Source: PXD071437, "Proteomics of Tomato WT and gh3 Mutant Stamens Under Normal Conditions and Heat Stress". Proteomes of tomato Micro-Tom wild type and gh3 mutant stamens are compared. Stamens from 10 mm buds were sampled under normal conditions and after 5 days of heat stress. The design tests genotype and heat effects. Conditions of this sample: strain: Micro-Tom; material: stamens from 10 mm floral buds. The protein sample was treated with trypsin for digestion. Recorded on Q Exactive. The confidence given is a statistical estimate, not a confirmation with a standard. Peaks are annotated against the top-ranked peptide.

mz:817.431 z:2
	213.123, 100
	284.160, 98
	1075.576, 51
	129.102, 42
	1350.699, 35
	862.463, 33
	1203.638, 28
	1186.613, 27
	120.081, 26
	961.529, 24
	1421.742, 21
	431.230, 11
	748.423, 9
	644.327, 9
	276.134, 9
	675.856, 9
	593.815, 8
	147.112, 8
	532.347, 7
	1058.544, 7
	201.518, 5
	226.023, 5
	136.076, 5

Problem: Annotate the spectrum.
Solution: F immonium = 120.081 | y1-H2O = 129.102 | y1 = 147.112 | b2 = 213.123 | internal FQ = 276.134 | b3 = 284.160 | b4 = 431.230 | y5 = 532.347 | y11-NH3^2 = 593.815 | y12^2 = 675.856 | y7 = 748.423 | y8 = 862.463 | y9 = 961.529 | y10-NH3 = 1058.544 | y10 = 1075.576 | y11-NH3 = 1186.613 | y11 = 1203.638 | y12 = 1350.699 | y13 = 1421.742

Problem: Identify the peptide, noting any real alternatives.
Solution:
  (ac)-AVAFQNVNSESGLKK (near certain, 99%)

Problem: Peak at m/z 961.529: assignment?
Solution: At m/z 961.529: y9, corresponding to the last 9 residues (VNSESGLKK), charge 1+.

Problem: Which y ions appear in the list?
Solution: y1, y5, y7, y8, y9, y10, y11, y12 and y13.